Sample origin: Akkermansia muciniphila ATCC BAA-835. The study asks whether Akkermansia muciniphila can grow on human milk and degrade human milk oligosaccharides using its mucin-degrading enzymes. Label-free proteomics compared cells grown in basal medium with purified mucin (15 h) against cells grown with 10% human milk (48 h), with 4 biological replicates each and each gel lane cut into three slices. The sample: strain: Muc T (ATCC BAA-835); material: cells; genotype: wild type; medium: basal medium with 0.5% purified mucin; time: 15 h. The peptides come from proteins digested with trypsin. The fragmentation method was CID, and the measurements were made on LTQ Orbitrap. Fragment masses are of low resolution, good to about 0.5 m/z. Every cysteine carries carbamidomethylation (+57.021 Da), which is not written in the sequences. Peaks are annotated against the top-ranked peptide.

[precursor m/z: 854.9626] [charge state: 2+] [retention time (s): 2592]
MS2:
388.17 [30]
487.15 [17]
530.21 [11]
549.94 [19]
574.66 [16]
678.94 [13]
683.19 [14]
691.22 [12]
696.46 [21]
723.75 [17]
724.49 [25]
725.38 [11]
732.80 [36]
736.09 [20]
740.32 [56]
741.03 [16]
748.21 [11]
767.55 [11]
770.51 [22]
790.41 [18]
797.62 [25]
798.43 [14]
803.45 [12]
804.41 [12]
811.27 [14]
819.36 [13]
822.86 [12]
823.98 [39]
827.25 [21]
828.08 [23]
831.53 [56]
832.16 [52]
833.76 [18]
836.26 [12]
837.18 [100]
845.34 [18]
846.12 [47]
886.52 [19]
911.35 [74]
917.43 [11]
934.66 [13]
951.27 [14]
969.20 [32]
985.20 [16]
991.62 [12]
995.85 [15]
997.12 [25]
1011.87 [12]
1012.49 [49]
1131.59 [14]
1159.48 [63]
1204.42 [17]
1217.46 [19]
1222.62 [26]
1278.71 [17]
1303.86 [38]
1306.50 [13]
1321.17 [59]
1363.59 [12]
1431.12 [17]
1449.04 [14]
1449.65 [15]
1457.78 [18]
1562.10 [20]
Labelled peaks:
* 388.17 = y3
* 487.15 = y4
* 549.94 = b5
* 683.19 = y6
* 732.80 = y14^2
* 740.32 = y7
* 837.18 = b8-H2O
* 846.12 = precursor-H2O^2
* 911.35 = y9
* 951.27 = b9-H2O
* 969.20 = b9
* 1012.49 = y10
* 1159.48 = y11
* 1204.42 = b12-H2O
* 1222.62 = b12
* 1306.50 = y12
* 1363.59 = y13
* 1449.65 = b14
Top hit: LMTGFFTGNGPVVQIK, probability 0.99
Precursor error: +5.2 ppm | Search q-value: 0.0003 | Protein's organism: Akkermansia muciniphila | Order not shown by the fragments: L1-M2, G8-N9, P11-V12, I15-K16